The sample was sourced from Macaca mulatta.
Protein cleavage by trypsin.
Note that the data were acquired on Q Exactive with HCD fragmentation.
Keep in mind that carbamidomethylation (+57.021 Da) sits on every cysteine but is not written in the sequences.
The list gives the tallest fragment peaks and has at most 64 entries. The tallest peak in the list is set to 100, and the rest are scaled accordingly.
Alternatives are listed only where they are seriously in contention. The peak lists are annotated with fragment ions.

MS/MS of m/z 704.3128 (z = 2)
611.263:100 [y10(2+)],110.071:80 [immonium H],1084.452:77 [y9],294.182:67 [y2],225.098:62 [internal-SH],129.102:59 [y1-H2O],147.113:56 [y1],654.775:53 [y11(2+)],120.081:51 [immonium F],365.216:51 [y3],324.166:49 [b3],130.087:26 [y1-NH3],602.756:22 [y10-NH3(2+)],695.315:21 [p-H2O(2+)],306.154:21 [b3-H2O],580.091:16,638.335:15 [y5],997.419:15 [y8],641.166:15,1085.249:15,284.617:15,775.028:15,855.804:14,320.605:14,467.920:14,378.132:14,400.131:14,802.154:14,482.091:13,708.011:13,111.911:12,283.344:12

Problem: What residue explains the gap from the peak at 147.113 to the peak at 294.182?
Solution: Gap: 147.069 | Match: phenylalanine (F) | Residue mass: 147.068

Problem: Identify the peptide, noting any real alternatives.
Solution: VSHSEDDCIAFK - 0.99

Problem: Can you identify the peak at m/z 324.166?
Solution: The peak at m/z 324.166 is assigned to b3, which represents the first 3 residues (VSH), charge 1+.

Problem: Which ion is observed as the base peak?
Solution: Peak at m/z 611.263, assigned y10(2+): the last 10 residues (HSEDDCIAFK), charge 2+.